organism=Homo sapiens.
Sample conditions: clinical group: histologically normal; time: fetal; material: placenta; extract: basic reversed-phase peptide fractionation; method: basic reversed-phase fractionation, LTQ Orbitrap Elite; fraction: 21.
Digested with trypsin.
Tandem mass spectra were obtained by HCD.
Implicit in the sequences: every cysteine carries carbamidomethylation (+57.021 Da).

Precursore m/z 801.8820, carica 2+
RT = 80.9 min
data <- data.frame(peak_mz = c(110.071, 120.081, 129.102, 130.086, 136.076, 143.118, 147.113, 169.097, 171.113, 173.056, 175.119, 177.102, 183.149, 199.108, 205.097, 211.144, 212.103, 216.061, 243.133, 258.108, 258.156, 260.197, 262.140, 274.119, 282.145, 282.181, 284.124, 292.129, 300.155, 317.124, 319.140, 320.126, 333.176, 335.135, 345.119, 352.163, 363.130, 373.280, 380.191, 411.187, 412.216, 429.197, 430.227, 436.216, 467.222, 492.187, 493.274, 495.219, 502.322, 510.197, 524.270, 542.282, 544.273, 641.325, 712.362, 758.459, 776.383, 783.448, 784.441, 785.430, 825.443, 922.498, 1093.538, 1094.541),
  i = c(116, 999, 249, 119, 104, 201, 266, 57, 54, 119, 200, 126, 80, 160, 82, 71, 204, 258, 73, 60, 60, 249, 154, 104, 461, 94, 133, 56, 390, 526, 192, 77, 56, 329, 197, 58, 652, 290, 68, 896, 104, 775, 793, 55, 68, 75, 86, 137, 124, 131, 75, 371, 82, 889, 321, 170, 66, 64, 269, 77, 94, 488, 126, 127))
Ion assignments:
  147.11 y1 +K
  262.14 y2 +D
  333.18 y3 +A
  430.23 y4 +P
  544.27 y5 +N
  641.33 y6 +P
  712.36 y7 +A
  825.44 y8 +L
  922.50 y9 +P
  216.06 b2 +[+43.0058]-DG
  363.13 b3 +F
  510.20 b4 +F
  129.10 y1-H2O
  130.09 y1-NH3
  412.22 y4-H2O
  345.12 b3-H2O
  492.19 b4-H2O
  335.14 a3
  169.10 int(AP)
  177.10 int(GF-CO)
  183.15 int(PL-CO)
  205.10 int(GF)
  211.14 int(PL)
  212.10 int(NP)
  282.18 int(PLA)
  284.12 int(PAD)
  319.14 int(FGN)
  352.16 int(GFF)
  380.19 int(APNP)
  493.27 int(PLAPN)
  495.22 int(PNPAD)
  120.08 immonium F
Ranked matches:
#1 [+43.0058]-DGFFGNPLAPNPADK (99%)
Formula: C72H103N19O23 | Calculated monoisotopic mass: 1601.7474 Da | Matched intensity: 54% | From protein: Laminin subunit gamma-1 (LAMC1, P11047) | Location: 866-880 | Taxon: Homo sapiens | Order not shown by the fragments: D1-G2, G5-N6